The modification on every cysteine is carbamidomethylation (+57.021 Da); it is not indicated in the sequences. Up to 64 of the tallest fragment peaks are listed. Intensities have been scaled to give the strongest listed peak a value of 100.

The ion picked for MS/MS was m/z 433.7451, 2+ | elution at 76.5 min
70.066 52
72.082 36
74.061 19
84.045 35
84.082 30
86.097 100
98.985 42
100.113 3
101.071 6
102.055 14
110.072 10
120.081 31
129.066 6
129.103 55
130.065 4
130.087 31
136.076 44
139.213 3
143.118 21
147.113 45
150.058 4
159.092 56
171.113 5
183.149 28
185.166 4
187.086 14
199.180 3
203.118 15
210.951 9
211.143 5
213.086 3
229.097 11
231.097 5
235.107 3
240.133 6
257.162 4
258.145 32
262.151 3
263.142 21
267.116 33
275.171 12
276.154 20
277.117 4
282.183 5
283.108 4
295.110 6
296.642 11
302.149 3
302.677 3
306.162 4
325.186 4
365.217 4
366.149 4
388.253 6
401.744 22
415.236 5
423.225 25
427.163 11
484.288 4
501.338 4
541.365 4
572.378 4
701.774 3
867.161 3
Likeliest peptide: M(ox)FALIQK
Confidence: likely
Other contenders: M(ox)FAIIQK - unlikely
Neutral mass: 865.476 Da
Peak assignments for the leading candidate: y1 at 147.113 | y2 at 275.171 | y3 at 388.253 | y4 at 501.338 | y5 at 572.378 | b2 at 295.110 | b3 at 366.149 | y1-H2O at 129.103 | y1-NH3 at 130.087 | y2-H2O at 257.162 | y2-NH3 at 258.145 | b3-CH4SO at 302.149 | b4-CH4SO at 415.236 | a2 at 267.116 | precursor-CH4SO++ at 401.744 | Q-NH3 immonium at 84.045 | K-NH3 immonium at 84.082 | L/I immonium at 86.097 | Q immonium at 101.071 | F immonium at 120.081

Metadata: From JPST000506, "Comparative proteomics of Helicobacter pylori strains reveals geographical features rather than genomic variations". Bacterial cell lysates digested with trypsin, with phosphopeptide analysis; LC-MS/MS on Q Exactive and TripleTOF 5600 instruments. The sample: organism: Helicobacter pylori. Protein digestion was performed with trypsin.